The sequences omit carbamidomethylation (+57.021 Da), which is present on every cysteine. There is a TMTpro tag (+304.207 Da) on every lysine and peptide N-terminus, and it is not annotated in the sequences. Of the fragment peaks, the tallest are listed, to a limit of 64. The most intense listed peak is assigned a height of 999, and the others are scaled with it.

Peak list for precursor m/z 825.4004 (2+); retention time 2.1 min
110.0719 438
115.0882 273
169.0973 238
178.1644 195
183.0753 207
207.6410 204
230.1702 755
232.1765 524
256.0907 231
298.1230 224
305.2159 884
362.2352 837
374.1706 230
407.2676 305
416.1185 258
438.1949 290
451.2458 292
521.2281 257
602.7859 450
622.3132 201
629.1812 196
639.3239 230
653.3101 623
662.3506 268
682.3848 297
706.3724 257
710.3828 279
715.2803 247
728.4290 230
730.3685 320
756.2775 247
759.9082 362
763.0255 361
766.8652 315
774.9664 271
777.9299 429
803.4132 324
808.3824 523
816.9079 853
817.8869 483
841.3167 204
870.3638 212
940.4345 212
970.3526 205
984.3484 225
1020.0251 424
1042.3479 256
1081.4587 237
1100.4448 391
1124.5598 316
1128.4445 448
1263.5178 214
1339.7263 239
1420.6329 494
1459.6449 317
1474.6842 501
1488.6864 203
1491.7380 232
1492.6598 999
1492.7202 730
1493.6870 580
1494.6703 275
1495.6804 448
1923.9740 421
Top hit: GEMADCCAK [weak, 55%] / another sequence or form [weak, 45%]
Ion assignments:
| m/z | ion |
|---|---|
| 305.22 | cleaved tag |
| 362.24 | b1+ |
| 622.31 | b3+ |
| 682.38 | y3+ |
| 808.38 | b5+ |
| 1100.44 | a7+ |
| 1128.44 | b7+ |

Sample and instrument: In terms of species, the sample is from Homo sapiens. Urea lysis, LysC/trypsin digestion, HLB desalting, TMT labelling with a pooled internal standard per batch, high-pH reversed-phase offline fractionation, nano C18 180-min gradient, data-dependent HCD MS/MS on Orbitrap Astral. The sample: run type: fraction series; material: spinal cord tissue; extract: high-pH reversed-phase peptide fraction; fraction: 56. The digestion used trypsin. Instrument used: Orbitrap Astral. Fragmentation used: HCD.